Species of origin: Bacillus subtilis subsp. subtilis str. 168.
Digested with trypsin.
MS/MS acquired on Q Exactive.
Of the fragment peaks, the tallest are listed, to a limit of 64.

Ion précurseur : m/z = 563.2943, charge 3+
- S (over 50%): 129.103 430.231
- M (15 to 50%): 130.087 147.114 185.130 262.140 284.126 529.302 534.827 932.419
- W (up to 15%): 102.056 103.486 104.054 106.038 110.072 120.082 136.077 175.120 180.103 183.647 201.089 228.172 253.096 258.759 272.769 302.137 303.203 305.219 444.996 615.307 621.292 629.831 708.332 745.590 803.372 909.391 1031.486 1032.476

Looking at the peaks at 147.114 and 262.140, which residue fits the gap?
The gap amounts to 115.026; the matching residue is aspartate (D) at residue mass 115.027.

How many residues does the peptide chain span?
15 amino acid residues.

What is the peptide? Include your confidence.
  IERDTMGEVKVPADK, probability 99%

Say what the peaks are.
mz,ion
147.114,y1
262.140,y2
430.231,y4
529.302,y5
615.307,b5
803.372,b7
932.419,b8
1031.486,b9
629.831,b11²⁺
129.103,y1-H2O
130.087,y1-NH3
228.172,int VK
284.126,int PAD
102.056,imm. E
104.054,imm. M